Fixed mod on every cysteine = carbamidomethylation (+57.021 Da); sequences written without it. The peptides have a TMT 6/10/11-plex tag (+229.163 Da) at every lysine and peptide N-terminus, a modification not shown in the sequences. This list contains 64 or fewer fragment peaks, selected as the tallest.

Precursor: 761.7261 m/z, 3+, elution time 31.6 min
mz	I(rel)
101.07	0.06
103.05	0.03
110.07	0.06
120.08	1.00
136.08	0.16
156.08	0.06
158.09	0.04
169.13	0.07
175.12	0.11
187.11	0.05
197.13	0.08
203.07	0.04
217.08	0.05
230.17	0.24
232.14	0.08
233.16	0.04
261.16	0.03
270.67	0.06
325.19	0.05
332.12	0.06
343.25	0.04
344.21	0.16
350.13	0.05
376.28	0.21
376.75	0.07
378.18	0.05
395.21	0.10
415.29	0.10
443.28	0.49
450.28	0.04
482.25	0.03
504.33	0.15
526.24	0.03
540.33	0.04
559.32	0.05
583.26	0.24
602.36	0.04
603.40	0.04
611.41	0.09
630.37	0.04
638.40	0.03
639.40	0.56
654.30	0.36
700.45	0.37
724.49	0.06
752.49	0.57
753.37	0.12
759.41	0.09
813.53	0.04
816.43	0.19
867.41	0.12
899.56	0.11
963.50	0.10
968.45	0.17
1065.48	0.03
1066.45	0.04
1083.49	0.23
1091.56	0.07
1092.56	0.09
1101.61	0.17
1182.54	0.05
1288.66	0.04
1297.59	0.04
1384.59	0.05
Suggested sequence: NVPVLFSDVDTNVAGMYGR
P(correct): 99%
Alternatives: none
Modified residues: only the fixed ones | Formula: C98[13C]4H160N25[15N]O31S | Monoisotopic mass: 2282.1568 Da | Cleavages seen: 18 of 18 | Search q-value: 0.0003 | From protein: Golgin subfamily A member 5 (GOLGA5, A0A8V0YTZ0) | Residues: 658-676 | Observed mass: 2282.156 Da | Residues whose order the peaks leave open: none
Peaks accounted for: imm F at 120.08; imm Y at 136.08; y1-NH3 at 158.09; internal VP-CO at 169.13; y1 at 175.12; internal VP at 197.13; internal SD at 203.07; internal DT at 217.08; tag ion at 230.17; y2 at 232.14; internal LF-CO at 233.16; internal LF at 261.16; internal FSD-H2O at 332.12; b1 at 344.21; internal FSD at 350.13; y3-NH3 at 378.18; y3 at 395.21; a2 at 415.29; b2 at 443.28; y4 at 526.24; b3 at 540.33; y5 at 583.26; a4 at 611.41; b4 at 639.40; y6 at 654.30; a5 at 724.49; b5 at 752.49; y7 at 753.37; y8 at 867.41; b6 at 899.56; y9 at 968.45; y10-H2O at 1065.48; y10-NH3 at 1066.45; y10 at 1083.49; b8 at 1101.61; y11 at 1182.54; y12 at 1297.59
Likely also present: SLEAEGFQITYLPVQK (3+), giving y1 at 376.28; y2 at 504.33; b3 at 559.32; b4 at 630.37; y4 at 700.45; b5 at 759.41; b6 at 816.43; b7 at 963.50; b8 at 1091.56

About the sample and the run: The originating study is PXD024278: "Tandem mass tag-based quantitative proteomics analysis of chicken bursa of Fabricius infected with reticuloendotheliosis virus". In terms of species, the sample is from Gallus gallus. Sample conditions: strain: specific-pathogen-free chicken; material: bursa of Fabricius; fraction: 5. Enzymatic digestion was performed using trypsin. The spectra come from Q Exactive Plus, and fragmentation was by HCD.